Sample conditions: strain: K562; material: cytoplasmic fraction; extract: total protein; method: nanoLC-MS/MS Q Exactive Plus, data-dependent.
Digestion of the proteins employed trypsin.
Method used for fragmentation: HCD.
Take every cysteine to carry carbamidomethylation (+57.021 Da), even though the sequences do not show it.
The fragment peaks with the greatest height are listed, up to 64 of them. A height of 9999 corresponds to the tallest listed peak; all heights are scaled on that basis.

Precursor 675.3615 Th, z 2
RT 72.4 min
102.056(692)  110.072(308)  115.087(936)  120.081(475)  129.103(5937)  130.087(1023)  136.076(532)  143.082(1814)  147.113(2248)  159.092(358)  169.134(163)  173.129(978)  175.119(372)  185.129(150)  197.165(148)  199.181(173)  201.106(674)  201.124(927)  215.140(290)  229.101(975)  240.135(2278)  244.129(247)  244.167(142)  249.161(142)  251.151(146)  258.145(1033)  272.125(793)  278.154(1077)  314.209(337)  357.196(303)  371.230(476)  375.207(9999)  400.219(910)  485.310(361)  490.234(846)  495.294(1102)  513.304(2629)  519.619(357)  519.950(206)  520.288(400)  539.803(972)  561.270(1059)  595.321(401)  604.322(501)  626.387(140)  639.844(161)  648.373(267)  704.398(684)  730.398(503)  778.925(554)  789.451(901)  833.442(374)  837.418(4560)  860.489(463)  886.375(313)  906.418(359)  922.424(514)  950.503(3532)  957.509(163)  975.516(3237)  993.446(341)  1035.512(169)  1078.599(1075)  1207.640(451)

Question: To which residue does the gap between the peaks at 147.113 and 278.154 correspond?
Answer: Measured gap 131.041 versus residue mass 131.040: a match to methionine (M).

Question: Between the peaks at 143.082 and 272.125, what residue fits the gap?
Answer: That is a gap of 129.043, so it matches glutamate (E) (residue mass 129.043).

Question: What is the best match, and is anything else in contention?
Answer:
- AAEKLYLADPMK [99%]

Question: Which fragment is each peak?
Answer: y1 147.113; y2 278.154; y3 375.207; y4 490.234; y5 561.270; y7 837.418; y8 950.503; y9 1078.599; y9^2+ 539.803; y10 1207.640; y10^2+ 604.322; y11^2+ 639.844; b2 143.082; b3 272.125; b4 400.219; b5 513.304; b7 789.451; b8 860.489; b9 975.516; y1-H2O 129.103; y1-NH3 130.087; y3-H2O 357.196; y10-H2O^2+ 595.321; b5-H2O 495.294; b9-H2O 957.509; a2 115.087; a3 244.129; a5 485.310; LA internal 185.129; PM-CO internal 201.106; PM internal 229.101; EK-H2O internal 240.135; EK internal 258.145; EKL internal 371.230; imm. E 102.056; imm. Y 136.076

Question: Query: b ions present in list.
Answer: b2, b3, b4, b5, b7, b8 and b9.

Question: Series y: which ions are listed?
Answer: y1, y2, y3, y4, y5, y7, y8, y9, y10 and y11.

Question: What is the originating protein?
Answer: Signal recognition particle 9 kDa protein (SRP9, P49458), residues 13 to 24.